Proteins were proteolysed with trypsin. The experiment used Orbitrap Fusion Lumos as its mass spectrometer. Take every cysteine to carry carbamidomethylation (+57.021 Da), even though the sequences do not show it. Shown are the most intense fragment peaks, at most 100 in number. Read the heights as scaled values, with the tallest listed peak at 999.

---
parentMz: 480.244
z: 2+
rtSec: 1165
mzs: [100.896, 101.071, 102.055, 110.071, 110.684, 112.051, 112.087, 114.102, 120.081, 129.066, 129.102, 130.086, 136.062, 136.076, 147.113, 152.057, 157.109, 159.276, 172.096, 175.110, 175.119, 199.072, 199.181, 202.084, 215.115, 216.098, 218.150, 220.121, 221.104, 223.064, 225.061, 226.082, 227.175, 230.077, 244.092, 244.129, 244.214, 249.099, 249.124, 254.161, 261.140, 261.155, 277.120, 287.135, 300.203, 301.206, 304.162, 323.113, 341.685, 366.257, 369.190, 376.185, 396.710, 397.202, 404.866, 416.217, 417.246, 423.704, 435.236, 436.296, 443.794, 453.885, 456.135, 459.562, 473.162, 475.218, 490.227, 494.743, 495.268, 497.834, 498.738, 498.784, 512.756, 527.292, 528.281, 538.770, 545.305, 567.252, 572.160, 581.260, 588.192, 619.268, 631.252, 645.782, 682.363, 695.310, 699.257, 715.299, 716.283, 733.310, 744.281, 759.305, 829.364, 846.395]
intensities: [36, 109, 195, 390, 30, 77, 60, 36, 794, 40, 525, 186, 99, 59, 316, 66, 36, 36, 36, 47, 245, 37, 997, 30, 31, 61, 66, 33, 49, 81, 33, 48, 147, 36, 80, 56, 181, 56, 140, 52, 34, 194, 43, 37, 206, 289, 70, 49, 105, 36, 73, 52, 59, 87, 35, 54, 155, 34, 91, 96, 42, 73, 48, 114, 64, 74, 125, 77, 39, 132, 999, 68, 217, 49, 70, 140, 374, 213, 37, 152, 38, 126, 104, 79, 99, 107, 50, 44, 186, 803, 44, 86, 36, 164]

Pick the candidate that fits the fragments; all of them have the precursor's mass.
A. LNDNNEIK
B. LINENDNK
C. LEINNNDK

The answer is B. How many b and y ions match? 3 for A, 9 for B and 5 for C.

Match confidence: high
Annotated peaks: immonium E at 102.055 | y1-H2O at 129.102 | y1-NH3 at 130.086 | y1 at 147.113 | a2 at 199.181 | b2 at 227.175 | y2-NH3 at 244.129 | y2 at 261.155 | y3 at 376.185 | y7^2+ at 423.704 | int NEND at 473.162 | y4 at 490.227 | y5 at 619.268 | y6-H2O at 715.299 | y6-NH3 at 716.283 | y6 at 733.310 | y7-NH3 at 829.364 | y7 at 846.395
Likely co-fragmented peptide: RPDM(+15.99)DQHQLER, 3+, precursor 480.89. Ions: y1 at 175.119 | b2 at 254.161 | y2 at 304.162 | b3 at 369.190 | y3 at 417.246 | y4 at 545.305 | b5 at 631.252 | y5 at 682.363 | b6 at 759.305